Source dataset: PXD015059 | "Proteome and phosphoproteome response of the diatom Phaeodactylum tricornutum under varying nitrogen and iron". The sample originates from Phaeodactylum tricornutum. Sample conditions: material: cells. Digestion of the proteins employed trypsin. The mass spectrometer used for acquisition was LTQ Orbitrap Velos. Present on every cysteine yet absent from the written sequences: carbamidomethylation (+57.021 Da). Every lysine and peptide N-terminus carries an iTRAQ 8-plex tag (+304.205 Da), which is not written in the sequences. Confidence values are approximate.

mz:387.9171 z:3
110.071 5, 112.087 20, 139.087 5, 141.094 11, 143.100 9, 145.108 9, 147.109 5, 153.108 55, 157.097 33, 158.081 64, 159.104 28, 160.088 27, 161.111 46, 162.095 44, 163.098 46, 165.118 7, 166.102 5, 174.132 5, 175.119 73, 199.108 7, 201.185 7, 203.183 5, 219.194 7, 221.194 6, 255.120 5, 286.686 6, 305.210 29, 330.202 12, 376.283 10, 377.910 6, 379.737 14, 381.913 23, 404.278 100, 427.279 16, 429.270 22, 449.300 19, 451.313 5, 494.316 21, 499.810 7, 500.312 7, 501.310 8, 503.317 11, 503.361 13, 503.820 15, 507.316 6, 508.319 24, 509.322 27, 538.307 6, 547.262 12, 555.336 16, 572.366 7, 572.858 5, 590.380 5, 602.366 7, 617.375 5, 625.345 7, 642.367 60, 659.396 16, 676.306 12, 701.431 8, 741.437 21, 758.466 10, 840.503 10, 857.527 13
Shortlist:
1) VVSQLRR: 90%
Mods: only the fixed ones
Precursor mass error: -0.1 ppm
Explained intensity: 37%
Bond coverage: 4 of 6
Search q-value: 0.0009
Neutral mass: 1160.729 Da
Fragment ions:
110.071 5 ?, 112.087 20 imm(R-NH3), 139.087 5 ?, 141.094 11 ?, 143.100 9 ?, 145.108 9 ?, 147.109 5 ?, 153.108 55 ?, 157.097 33 ?, 158.081 64 ?, 159.104 28 ?, 160.088 27 ?, 161.111 46 ?, 162.095 44 ?, 163.098 46 ?, 165.118 7 ?, 166.102 5 ?, 174.132 5 ?, 175.119 73 y1, 199.108 7 ?, 201.185 7 ?, 203.183 5 ?, 219.194 7 ?, 221.194 6 ?, 255.120 5 ?, 286.686 6 y4^2, 305.210 29 ?, 330.202 12 y5^2, 376.283 10 a1, 377.910 6 ?, 379.737 14 y6^2, 381.913 23 parent-H2O^3, 404.278 100 b1, 427.279 16 y3-NH3, 429.270 22 ?, 449.300 19 ?, 451.313 5 ?, 494.316 21 b6^2, 499.810 7 ?, 500.312 7 ?, 501.310 8 ?, 503.317 11 ?, 503.361 13 ?, 503.820 15 ?, 507.316 6 ?, 508.319 24 ?, 509.322 27 ?, 538.307 6 ?, 547.262 12 ?, 555.336 16 y4-NH3, 572.366 7 y4, 572.858 5 ?, 590.380 5 b3, 602.366 7 ?, 617.375 5 ?, 625.345 7 ?, 642.367 60 y5-NH3, 659.396 16 y5, 676.306 12 ?, 701.431 8 ?, 741.437 21 y6-NH3, 758.466 10 y6, 840.503 10 ?, 857.527 13 ?